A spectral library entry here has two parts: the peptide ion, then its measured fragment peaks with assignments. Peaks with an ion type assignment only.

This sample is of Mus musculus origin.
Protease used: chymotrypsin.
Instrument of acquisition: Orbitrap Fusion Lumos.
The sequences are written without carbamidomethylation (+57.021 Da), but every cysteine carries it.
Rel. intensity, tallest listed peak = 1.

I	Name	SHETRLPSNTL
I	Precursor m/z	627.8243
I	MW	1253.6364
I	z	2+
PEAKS
110.071 (0.136) "imm. H"
197.103 (0.129) "a2"
207.088 (0.078) "b2-H2O"
225.098 (1.000) "b2"
233.151 (0.075) "y2"
354.141 (0.170) "b3"
511.754 (0.222) "b9(2+)"
531.279 (0.125) "y5"
562.279 (0.217) "b10(2+)"
584.311 (0.142) "y10(2+)"
611.292 (0.237) "b5"
619.312 (0.105) "precursor-NH3(2+)"
901.510 (0.323) "y8"
1012.538 (0.127) "y9-H2O"
1022.496 (0.168) "b9"
1030.551 (0.846) "y9"
Assignment confidence: 99%